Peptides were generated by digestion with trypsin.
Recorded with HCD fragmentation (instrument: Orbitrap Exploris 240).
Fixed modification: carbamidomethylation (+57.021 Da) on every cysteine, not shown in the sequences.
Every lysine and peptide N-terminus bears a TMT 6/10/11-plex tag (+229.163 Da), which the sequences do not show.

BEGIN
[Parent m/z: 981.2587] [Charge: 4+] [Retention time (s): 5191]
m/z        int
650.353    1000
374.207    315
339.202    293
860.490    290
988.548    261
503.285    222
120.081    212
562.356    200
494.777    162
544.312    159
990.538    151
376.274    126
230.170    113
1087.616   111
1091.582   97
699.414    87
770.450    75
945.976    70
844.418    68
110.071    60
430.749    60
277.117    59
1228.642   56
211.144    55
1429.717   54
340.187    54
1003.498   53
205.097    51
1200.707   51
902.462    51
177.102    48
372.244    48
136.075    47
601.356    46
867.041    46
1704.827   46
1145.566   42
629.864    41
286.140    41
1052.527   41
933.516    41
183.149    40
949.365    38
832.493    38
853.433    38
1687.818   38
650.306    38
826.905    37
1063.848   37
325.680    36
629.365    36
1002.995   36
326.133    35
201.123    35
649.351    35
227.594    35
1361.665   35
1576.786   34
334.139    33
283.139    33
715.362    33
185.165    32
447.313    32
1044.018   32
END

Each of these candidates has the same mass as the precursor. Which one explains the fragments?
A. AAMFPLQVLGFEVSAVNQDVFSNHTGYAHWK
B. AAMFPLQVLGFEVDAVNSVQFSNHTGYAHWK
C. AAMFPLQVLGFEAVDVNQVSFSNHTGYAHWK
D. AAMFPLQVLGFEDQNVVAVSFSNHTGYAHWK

Candidate B. Tally of matched b and y ions: 20 for A, 24 for B, 22 for C and 19 for D.

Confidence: near certain
Annotated peaks: imm. H = 110.071 | imm. F = 120.081 | imm. Y = 136.075 | internal GF-CO = 177.102 | internal PL-CO = 183.149 | internal GF = 205.097 | internal PL = 211.144 | intact tag = 230.170 | internal FE = 277.117 | internal VDA = 286.140 | internal GFE = 334.139 | internal PLQ = 339.202 | b2 = 372.244 | y1 = 376.274 | b3 = 503.285 | y2 = 562.356 | b4 = 650.353 | y3 = 699.414 | y10++ = 715.362 | y4 = 770.450 | a6 = 832.493 | y12-NH3++ = 844.418 | b6 = 860.490 | y13++ = 902.462 | y5 = 933.516 | y14++ = 945.976 | b7 = 988.548 | y6 = 990.538 | y15++ = 1002.995 | y15++ isotope = 1003.498 | y16-NH3++ = 1044.018 | y16++ = 1052.527 | b8 = 1087.616 | y7 = 1091.582 | y18++ = 1145.566 | b9 = 1200.707 | y8 = 1228.642 | y22++ = 1361.665 | y10 = 1429.717 | y11 = 1576.786 | y12-NH3 = 1687.818